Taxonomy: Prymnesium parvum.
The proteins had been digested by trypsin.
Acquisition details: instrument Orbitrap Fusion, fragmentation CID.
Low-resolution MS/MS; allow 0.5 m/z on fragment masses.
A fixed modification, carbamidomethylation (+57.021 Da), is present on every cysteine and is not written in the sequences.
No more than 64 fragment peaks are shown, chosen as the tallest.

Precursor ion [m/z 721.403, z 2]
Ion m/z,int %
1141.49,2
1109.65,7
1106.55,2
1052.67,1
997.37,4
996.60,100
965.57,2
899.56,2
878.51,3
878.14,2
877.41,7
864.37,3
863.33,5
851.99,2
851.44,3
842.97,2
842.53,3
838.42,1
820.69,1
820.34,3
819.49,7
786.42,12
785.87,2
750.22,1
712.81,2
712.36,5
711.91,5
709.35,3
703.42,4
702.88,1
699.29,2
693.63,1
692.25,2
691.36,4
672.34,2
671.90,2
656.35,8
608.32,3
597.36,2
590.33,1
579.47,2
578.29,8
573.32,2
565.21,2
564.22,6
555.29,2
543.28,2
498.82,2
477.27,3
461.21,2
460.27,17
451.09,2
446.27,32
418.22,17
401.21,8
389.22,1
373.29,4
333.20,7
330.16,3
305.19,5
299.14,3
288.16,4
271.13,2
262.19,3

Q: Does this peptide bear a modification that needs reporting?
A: No.

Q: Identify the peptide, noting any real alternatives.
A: FGGALPLPVISNEK
Est. probability: 99%

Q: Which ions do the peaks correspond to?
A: {"262.19": "b3", "305.19": "a4", "333.20": "b4", "418.22": "a5", "446.27": "b5", "460.27": "y4-NH3", "461.21": "y4-NH3 M+1", "477.27": "y4", "573.32": "y5-NH3", "590.33": "y5", "656.35": "b7", "672.34": "y6-NH3", "712.36": "prec-H2O 2+", "786.42": "y7", "965.57": "b10", "996.60": "y9", "1052.67": "b11", "1109.65": "y10"}